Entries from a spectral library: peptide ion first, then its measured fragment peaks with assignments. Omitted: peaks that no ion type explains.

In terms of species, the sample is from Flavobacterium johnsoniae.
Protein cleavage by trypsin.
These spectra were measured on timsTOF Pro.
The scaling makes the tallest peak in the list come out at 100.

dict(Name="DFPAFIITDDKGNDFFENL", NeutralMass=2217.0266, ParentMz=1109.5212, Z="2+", ms2={2218.03: (66.29, "p"), 1414.61: (26.66, "y12"), 1100.51: (15.18, "p-H2O++"), 1043.98: (24.07, "b18++"), 986.93: (21.85, "b17++"), 970.46: (51.47, "y17-NH3++ isotope"), 969.97: (24.07, "y17-NH3++"), 905.47: (15.56, "b8"), 691.34: (100.00, "b6"), 578.27: (47.79, "b5"), 522.26: (22.60, "y4"), 431.19: (14.81, "b4"), 375.18: (40.02, "y3")})
Estimated probability: 0.99